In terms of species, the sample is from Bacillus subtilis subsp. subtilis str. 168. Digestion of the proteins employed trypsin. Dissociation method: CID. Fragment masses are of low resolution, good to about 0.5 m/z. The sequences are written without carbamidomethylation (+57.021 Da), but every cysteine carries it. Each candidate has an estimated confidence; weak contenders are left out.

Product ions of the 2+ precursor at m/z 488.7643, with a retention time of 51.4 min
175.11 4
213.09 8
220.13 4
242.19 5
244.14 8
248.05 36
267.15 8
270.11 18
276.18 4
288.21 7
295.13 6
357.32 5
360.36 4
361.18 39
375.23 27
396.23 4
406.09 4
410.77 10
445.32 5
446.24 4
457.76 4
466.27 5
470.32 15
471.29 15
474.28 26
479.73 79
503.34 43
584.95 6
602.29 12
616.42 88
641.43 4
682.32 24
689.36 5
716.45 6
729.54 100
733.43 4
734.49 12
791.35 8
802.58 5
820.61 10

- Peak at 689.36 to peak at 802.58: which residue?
  Gap: 113.22 | Match: leucine or isoleucine (L/I) | Residue mass: 113.08

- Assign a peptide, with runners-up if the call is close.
  SCIIQSLR
Conf.: 0.99
Alternatives: nothing close

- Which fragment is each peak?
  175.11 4 y1
213.09 8 none
220.13 4 a2
242.19 5 none
244.14 8 none
248.05 36 b2
267.15 8 none
270.11 18 none
276.18 4 none
288.21 7 y2
295.13 6 none
357.32 5 y3-18
360.36 4 none
361.18 39 b3
375.23 27 y3
396.23 4 none
406.09 4 none
410.77 10 none
445.32 5 y7^2+
446.24 4 none
457.76 4 none
466.27 5 none
470.32 15 none
471.29 15 none
474.28 26 b4
479.73 79 parent-18^2+
503.34 43 y4
584.95 6 none
602.29 12 b5
616.42 88 y5
641.43 4 none
682.32 24 none
689.36 5 b6
716.45 6 none
729.54 100 y6
733.43 4 none
734.49 12 none
791.35 8 none
802.58 5 b7
820.61 10 none

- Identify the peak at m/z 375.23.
  Peak m/z 375.23 -> y3: the last 3 residues (SLR), charge 1+.

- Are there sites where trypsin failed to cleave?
  No missed cleavages.

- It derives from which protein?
  PTS system oligo-beta-mannoside-specific EIIA component (gmuA, O05506), residues 27 to 34.